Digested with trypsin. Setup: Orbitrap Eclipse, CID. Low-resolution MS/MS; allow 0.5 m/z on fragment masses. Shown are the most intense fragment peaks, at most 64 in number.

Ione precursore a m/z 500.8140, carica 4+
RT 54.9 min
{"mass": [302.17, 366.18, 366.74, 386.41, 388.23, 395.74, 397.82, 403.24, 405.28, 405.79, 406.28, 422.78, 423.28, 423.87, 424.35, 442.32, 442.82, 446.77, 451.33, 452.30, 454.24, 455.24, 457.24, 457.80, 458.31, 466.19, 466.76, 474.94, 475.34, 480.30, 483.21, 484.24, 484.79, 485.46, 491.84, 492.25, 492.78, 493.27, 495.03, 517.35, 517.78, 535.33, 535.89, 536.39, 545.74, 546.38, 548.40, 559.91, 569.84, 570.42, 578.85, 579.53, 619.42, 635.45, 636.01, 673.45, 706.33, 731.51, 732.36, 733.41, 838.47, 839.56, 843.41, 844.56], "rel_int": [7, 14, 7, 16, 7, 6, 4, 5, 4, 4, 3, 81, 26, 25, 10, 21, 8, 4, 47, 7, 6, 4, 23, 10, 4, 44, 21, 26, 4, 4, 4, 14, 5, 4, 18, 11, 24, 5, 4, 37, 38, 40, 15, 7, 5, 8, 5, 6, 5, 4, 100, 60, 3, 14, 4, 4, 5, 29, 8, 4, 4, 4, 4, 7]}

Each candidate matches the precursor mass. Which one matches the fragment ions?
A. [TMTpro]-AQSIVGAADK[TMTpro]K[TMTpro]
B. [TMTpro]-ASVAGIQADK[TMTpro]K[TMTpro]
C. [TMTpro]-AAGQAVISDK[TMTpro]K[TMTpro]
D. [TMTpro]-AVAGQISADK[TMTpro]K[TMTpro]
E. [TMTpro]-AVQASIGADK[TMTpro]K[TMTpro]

Option D. Counting the matched b and y ions gives 4 for A, 4 for B, 3 for C, 13 for D and 6 for E.

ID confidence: confident
Fragment ions: b5²⁺ = 366.18, y5³⁺ = 386.41, b6²⁺ = 422.78, y2²⁺ = 442.32, y1 = 451.33, y1 13C = 452.30, b2-H2O or b7-H2O²⁺ = 457.24, b7²⁺ = 466.19, b2 = 475.34, b8-H2O²⁺ = 492.78, y4²⁺ = 535.33, b3 = 546.38, y5²⁺ = 578.85, y6²⁺ = 635.45, b5 = 731.51, b5 13C = 732.36, b6 = 844.56